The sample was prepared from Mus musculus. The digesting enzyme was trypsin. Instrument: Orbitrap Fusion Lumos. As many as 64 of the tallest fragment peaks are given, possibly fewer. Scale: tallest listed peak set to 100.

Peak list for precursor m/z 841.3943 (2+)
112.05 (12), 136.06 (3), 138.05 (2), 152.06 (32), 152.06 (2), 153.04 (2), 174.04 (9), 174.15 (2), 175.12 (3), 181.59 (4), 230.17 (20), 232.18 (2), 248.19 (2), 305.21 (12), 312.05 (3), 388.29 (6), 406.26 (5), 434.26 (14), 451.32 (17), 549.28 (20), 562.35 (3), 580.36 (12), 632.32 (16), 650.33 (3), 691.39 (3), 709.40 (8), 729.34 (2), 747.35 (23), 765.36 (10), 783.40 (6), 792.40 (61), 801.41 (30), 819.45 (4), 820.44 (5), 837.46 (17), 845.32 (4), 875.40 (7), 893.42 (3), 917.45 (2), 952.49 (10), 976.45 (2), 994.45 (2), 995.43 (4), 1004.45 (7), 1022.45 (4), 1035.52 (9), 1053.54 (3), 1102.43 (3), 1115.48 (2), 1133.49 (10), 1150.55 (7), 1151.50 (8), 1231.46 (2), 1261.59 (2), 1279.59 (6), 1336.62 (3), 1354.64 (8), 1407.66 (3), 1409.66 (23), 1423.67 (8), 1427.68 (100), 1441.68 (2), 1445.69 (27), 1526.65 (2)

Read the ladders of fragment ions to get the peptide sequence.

The neutral mass of the precursor (m/z 841.3943, 2+) is 1680.774 Da.

y series (read from the C-terminus; start 19.018, water plus a proton):
y1 451.32: +432.30 = K(+304.21)
y2 580.36: +129.04 = E
y3 709.40: +129.04 = E
y4 837.46: +128.06 = Q
y5 952.49: +115.03 = D
Final y -> MH+: 729.29 = an open gap

b ions: N-terminus first, starting mass one proton (1.007):
b1 434.26: +433.25 = E with the terminal +304.21
b2 549.28: +115.02 = D
b? 845.32: +296.04 = an open gap
b? 1102.43: +257.11 = a gap (could be A + W, or E + Q, in either order)
b? 1231.46: +129.03 = E
Difference between MH+ less water and the last b ion: 432.31 = K(+304.21)

From b 549.28, y 952.49 and the neutral mass: 181.02 = T(+79.97)

(tmtpro)-EDT(ph)DQEEK(tmtpro) is the matched peptide, and its calculated mass is 1680.774 Da.

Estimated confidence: 99%
Peak labels: 451.32 = y1 | 580.36 = y2 | 709.40 = y3 | 837.46 = y4 | 952.49 = y5 | 434.26 = b1 | 549.28 = b2 | 845.32 = b4 | 1102.43 = b6 | 1231.46 = b7 | 562.35 = y2-H2O | 691.39 = y3-H2O | 819.45 = y4-H2O | 820.44 = y4-NH3 | 1035.52 = y6-H3PO4 | 1115.48 = y6-H2O | 1150.55 = y7-H3PO4 | 632.32 = b3-H3PO4 | 747.35 = b4-H3PO4 | 875.40 = b5-H3PO4 | 1004.45 = b6-H3PO4 | 406.26 = a1 | 792.40 = precursor-H3PO4(2+) | 305.21 = cleaved tag